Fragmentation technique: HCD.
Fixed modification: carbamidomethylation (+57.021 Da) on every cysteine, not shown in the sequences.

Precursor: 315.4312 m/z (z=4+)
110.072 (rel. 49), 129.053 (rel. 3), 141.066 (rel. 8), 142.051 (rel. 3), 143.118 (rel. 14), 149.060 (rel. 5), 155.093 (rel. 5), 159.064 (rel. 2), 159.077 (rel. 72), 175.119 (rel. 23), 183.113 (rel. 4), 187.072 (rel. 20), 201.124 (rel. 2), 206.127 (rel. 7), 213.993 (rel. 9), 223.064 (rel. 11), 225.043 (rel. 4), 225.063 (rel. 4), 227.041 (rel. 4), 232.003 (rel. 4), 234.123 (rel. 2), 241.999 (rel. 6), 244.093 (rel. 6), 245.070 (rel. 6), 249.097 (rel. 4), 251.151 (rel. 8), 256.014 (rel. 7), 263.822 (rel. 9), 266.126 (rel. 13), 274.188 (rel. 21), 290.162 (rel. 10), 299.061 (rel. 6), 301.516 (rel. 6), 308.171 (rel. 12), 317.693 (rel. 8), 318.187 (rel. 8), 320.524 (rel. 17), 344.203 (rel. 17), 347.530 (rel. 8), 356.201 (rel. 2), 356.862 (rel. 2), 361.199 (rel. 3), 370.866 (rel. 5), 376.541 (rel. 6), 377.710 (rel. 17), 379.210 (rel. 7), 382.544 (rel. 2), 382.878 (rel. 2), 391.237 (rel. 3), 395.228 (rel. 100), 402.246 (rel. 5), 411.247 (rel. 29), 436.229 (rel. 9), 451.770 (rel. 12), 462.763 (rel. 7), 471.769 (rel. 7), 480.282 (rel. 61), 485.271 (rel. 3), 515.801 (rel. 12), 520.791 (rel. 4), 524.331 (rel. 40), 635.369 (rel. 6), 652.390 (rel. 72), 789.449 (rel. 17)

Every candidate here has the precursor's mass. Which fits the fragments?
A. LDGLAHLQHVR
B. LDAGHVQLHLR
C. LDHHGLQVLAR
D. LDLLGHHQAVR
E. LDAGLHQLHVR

Selected: E, LDAGLHQLHVR.

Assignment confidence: 99%
Peak identities:
y1: 175.119
y2: 274.188
y3: 411.247
y3++: 206.127
y4: 524.331
y5: 652.390
y6: 789.449
y6++: 395.228
y6+++: 263.822
y7++: 451.770
y7+++: 301.516
y8++: 480.282
y8+++: 320.524
y9++: 515.801
y9+++: 344.203
y10+++: 382.544
y5-NH3: 635.369
y5-NH3++: 318.187
y8-NH3++: 471.769
a2: 201.124
internal-DA-CO: 159.077
internal-DA: 187.072
internal-DAG: 244.093
internal-LH: 251.151
internal-HQ: 266.126
internal-GLH: 308.171
internal-LHQ: 379.210
internal-GLHQ: 436.229
H immonium: 110.072
y10+++ 13C: 382.878